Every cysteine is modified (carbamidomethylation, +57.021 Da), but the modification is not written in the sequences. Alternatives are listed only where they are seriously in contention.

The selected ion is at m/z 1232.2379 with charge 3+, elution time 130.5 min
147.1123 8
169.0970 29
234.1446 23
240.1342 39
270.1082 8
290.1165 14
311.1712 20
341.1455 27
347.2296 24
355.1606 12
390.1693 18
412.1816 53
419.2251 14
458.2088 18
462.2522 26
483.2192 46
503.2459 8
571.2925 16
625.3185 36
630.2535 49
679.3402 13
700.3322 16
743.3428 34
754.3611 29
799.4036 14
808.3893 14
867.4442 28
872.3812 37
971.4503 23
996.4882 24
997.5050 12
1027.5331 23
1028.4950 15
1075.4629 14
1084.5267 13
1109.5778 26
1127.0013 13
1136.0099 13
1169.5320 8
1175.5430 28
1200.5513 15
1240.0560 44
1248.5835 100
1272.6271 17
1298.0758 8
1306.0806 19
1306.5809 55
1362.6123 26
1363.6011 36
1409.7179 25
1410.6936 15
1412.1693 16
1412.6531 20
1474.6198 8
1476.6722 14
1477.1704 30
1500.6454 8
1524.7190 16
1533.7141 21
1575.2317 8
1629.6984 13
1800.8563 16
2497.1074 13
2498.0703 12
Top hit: GDPAAAM(ox)LEVLDPEQNNNFQDHYLELEYDLSK
Chance of being right: 0.99
Mods: oxidation on M7
Theoretical neutral mass: 3693.6781 Da
Mass error: +3.7 ppm
Share of listed intensity explained: 66%
Protein's organism: Bdellovibrio bacteriovorus
Neutral mass: 3693.692 Da
Order taken from the database: G1-P3, D12-Q20, D21-H22
Assigned peaks:
147.1123 8 y1
169.0970 29 PA internal
234.1446 23 y2
240.1342 39 PAA internal
270.1082 8 b3
290.1165 14 AAM(ox) internal
311.1712 20 PAAA internal
341.1455 27 b4
347.2296 24 y3
355.1606 12 PEQ internal
390.1693 18 M(ox)LE internal
412.1816 53 b5
419.2251 14 n/a
458.2088 18 PAAAM(ox) internal
462.2522 26 y4
483.2192 46 b6
503.2459 8 n/a
571.2925 16 PAAAM(ox)L internal
625.3185 36 y5
630.2535 49 b7
679.3402 13 b8-CH4SO
700.3322 16 n/a
743.3428 34 b8
754.3611 29 y6
799.4036 14 n/a
808.3893 14 n/a
867.4442 28 y7
872.3812 37 b9
971.4503 23 b10
996.4882 24 y8
997.5050 12 n/a
1027.5331 23 n/a
1028.4950 15 n/a
1075.4629 14 n/a
1084.5267 13 b11
1109.5778 26 y9
1127.0013 13 y18-NH3^2+
1136.0099 13 n/a
1169.5320 8 n/a
1175.5430 28 n/a
1200.5513 15 n/a
1240.0560 44 y20-NH3^2+
1248.5835 100 n/a
1272.6271 17 y10
1298.0758 8 n/a
1306.0806 19 y21^2+
1306.5809 55 y21^2+ iso1
1362.6123 26 y22^2+
1363.6011 36 n/a
1409.7179 25 n/a
1410.6936 15 n/a
1412.1693 16 y23^2+
1412.6531 20 n/a
1474.6198 8 n/a
1476.6722 14 y24^2+
1477.1704 30 y24^2+ iso1
1500.6454 8 n/a
1524.7190 16 y12
1533.7141 21 n/a
1575.2317 8 n/a
1629.6984 13 n/a
1800.8563 16 n/a
2497.1074 13 n/a
2498.0703 12 n/a

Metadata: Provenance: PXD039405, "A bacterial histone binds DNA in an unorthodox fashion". Sample conditions: organism: Bdellovibrio bacteriovorus; material: cells; extract: whole cell extract; method: Q Exactive, HCD, 120 min gradient. The peptides result from digestion with trypsin. These are HCD spectra.